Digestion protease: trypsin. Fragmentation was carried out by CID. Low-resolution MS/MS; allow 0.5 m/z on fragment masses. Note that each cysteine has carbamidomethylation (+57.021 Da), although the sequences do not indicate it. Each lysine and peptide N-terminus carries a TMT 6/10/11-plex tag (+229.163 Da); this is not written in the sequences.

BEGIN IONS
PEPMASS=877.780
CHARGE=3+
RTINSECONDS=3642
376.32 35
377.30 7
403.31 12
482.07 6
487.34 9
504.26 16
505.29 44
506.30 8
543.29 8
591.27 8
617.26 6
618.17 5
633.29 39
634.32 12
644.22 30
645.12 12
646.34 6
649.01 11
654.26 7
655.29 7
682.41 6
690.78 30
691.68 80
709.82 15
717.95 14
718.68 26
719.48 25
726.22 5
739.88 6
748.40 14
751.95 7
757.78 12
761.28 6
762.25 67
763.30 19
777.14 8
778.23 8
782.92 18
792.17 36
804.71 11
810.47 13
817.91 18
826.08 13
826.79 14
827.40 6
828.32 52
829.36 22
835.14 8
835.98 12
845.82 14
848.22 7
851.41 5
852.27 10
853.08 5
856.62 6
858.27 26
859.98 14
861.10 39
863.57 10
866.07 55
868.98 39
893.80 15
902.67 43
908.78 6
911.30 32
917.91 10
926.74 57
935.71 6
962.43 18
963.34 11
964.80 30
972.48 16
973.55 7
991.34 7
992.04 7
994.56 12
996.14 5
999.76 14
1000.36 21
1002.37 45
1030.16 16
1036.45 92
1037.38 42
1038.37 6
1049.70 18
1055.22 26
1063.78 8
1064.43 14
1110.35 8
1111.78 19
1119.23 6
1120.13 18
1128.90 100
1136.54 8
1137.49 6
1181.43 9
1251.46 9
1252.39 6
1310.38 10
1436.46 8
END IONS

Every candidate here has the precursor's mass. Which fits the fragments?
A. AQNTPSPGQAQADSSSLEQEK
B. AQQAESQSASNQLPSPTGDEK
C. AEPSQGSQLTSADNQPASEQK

AQNTPSPGQAQADSSSLEQEK, option A.

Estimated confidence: high
What each peak is:
y1+	376.32
y1+ 13C	377.30
y2+	505.29
y2+ 13C	506.30
b3+	543.29
b10++	591.27
y3+	633.29
y3+ 13C	634.32
b4+	644.22
b4+ 13C	645.12
b11++	655.29
b12++	690.78
b13++	748.40
y12++	761.28
y4+	762.25
y4+ 13C	763.30
b14-H2O++	782.92
b14++	792.17
b6+	828.32
b6+ 13C	829.36
y15++	902.67
y6+	962.43
y6+ 13C	963.34
y17++	994.56
b18++	1000.36
y7+	1049.70
b19++	1064.43
b9+	1110.35
b20++	1128.90
y8+	1136.54
y8+ 13C	1137.49
b10+	1181.43
y9+	1251.46
y9+ 13C	1252.39